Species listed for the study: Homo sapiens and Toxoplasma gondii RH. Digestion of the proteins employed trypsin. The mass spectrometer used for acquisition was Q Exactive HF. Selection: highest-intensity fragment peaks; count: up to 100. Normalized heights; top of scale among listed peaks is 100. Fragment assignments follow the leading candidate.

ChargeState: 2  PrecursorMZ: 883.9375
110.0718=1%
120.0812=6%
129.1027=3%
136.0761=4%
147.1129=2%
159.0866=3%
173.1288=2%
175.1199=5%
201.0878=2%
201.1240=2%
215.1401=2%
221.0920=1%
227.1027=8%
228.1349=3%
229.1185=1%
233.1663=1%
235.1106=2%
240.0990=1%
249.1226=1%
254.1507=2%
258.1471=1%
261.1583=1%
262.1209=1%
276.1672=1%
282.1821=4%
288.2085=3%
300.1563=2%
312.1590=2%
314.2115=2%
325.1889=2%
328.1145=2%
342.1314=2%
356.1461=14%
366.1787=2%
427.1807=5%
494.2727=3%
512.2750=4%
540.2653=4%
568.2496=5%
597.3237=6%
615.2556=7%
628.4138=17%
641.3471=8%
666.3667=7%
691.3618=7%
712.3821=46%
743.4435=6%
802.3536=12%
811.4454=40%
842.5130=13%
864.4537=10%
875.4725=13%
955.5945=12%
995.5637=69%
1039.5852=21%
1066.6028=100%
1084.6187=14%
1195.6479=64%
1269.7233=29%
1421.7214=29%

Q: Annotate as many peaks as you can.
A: y1 (175.1199) | y2 (276.1672) | y4 (494.2727) | y5 (641.3471) | y6 (712.3821) | y7 (811.4454) | y9 (995.5637) | y10 (1066.6028) | y11 (1195.6479) | y13 (1421.7214) | b3-H2O (328.1145) | int. EA (201.0878) | int. PE (227.1027) | int. DPE (342.1314) | int. PEE (356.1461) | int. AFF (366.1787) | int. PEEA (427.1807) | int. PEEAL (540.2653) | imm(F) (120.0812)

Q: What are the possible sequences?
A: {"ETDPEEALAVAFFATR": "99%"}

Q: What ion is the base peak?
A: The ion at m/z 1066.6028 is y10, corresponding to the last 10 residues (ALAVAFFATR), charge 1+.

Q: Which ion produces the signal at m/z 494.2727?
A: m/z 494.2727 is labelled y4, which refers to the last 4 residues (FATR), charge 1+.

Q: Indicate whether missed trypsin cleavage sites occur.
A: Zero missed sites.